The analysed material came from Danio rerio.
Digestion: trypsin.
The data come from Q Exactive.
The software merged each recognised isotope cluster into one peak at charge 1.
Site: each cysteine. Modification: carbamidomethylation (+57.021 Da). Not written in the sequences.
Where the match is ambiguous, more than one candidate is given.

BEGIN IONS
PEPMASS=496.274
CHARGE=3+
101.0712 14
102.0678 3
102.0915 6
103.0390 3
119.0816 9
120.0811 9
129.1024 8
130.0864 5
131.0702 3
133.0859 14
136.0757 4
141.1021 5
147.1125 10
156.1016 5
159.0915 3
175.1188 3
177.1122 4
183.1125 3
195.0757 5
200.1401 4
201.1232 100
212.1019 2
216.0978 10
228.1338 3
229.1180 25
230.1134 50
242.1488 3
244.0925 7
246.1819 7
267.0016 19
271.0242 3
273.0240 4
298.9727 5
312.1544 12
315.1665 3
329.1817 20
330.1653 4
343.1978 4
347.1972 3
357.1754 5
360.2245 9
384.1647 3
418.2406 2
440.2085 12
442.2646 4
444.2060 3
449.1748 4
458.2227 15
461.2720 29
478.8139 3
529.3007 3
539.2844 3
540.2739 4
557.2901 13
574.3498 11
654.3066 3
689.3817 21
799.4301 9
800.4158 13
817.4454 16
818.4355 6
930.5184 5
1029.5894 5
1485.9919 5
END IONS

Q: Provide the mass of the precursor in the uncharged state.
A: In daltons, 1485.800, from (m/z − 1.00728) × 3.

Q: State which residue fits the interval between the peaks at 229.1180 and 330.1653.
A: Gap of 101.0473 observed, consistent with residue mass 101.0477 for threonine (T).

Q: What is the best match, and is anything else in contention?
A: DITQVIQDITNVK
ID confidence: 0.99

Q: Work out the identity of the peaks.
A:
147.1125  y(1)+
246.1819  y(2)+
360.2245  y(3)+
461.2720  y(4)+
574.3498  y(5)+
689.3817  y(6)+
817.4454  y(7)+
930.5184  y(8)+
1029.5894  y(9)+
229.1180  b(2)+
330.1653  b(3)+
458.2227  b(4)+
557.2901  b(5)+
129.1024  y(1)-H2O+
130.0864  y(1)-NH3+
343.1978  y(3)-NH3+
799.4301  y(7)-H2O+
800.4158  y(7)-NH3+
312.1544  b(3)-H2O+
440.2085  b(4)-H2O+
539.2844  b(5)-H2O+
540.2739  b(5)-NH3+
201.1232  a(2)+
529.3007  a(5)+
200.1401  internal QV-CO
212.1019  internal TQ-H2O
216.0978  internal TN
228.1338  internal QV
230.1134  internal TQ
242.1488  internal IQ
244.0925  internal QD
315.1665  internal TNV
329.1817  internal TQV
357.1754  internal IQD
442.2646  internal ITQV
444.2060  internal DITN
101.0712  immonium Q

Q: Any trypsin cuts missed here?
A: Missed sites: 0.

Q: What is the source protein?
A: Filensin (bfsp1, A0A8N7UVS8), residues 351 to 363.

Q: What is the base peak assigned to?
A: Assignment for m/z 201.1232: a(2)+, i.e. the first 2 residues (DI), charge 1+, minus CO.

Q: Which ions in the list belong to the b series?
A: b2, b3, b4 and b5.